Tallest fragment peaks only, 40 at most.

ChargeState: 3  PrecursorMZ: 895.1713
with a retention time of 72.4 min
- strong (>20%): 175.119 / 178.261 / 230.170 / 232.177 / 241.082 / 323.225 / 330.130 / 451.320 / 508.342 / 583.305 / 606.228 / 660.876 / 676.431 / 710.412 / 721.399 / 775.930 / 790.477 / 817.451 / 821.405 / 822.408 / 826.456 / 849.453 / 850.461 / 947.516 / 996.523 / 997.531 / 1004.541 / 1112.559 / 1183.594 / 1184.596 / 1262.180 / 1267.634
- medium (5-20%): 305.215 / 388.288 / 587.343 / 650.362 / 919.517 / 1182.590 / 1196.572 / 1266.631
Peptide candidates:
#1 [TMTpro]-YDTGK[TMTpro]FVMTIENPAGK[TMTpro] (99%)
Mods: a TMTpro tag on the N-terminus, a TMTpro tag on K5 and a TMTpro tag on K16; Chemical formula: C103[13C]21H198N22[15N]6O34S; Theoretical neutral mass: 2682.4873 Da; Backbone bonds with an ion: 11 of 15; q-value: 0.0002; From protein: Titin (Ttn, A2ASS6); Protein positions: 22629-22644; Observed mass: 2682.492 Da; Stretches of unproven order: Y1-D2, T3-K5, P13-A14
Fragment ions:
m/z 305.22: whole tag
m/z 451.32: y1
m/z 508.34: y2
m/z 583.31: b2
m/z 587.34: b5++
m/z 660.88: b6++
m/z 676.43: y4
m/z 710.41: b7++
m/z 775.93: b8++
m/z 790.48: y5
m/z 817.45: b9-H2O++
m/z 826.46: b9++
m/z 919.52: y6
m/z 947.52: b11++
m/z 1004.54: b12++

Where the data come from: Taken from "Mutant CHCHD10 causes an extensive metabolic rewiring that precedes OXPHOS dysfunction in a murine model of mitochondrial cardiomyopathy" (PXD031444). This sample is of Mus musculus origin. Recorded for this sample: material: heart. The digesting enzyme was trypsin. For these measurements the instrument was Orbitrap Fusion Lumos and fragmentation was done by HCD.